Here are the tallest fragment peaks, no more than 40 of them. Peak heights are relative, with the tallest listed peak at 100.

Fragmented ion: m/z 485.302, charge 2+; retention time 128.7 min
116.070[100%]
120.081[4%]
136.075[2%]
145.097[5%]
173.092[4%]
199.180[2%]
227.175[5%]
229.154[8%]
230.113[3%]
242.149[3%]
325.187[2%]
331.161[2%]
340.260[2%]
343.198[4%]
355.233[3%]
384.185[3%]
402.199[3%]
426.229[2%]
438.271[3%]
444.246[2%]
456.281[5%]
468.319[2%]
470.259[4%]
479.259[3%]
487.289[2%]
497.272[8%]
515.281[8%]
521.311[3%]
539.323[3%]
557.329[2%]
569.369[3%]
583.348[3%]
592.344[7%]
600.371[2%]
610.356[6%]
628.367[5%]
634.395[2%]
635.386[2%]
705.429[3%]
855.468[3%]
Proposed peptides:
1. ATTGAILLLP (confidence 0.99)
Formula: C45H80N10O13
Theoretical neutral mass: 968.5906 Da
Share of listed intensity explained: 75%
Bonds covered: 7 of 9
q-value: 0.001
Protein's organism: Cupriavidus metallidurans
Observed mass: 968.589 Da
Order not shown by the fragments: A1-T2, T3-G4
Marked peaks: y1+ at 116.070; y2+ at 229.154; b2+ at 173.092; b4+ at 331.161; b5+ at 402.199; b6+ at 515.281; b7+ at 628.367; b5-H2O+ at 384.185; b6-H2O+ at 497.272; b7-H2O+ at 610.356; a2+ at 145.097; a6+ at 487.289; a7+ at 600.371; internal IL-CO at 199.180; internal IL at 227.175; internal TGA at 230.113; internal GAI at 242.149; internal ILL at 340.260; internal TGAI at 343.198; internal GAIL at 355.233

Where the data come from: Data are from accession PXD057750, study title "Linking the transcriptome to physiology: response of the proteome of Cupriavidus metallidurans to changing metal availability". The sample originates from Cupriavidus metallidurans CH34. The protein sample was treated with trypsin for digestion. Tandem mass spectra were obtained on Orbitrap Exploris 480 by means of HCD fragmentation.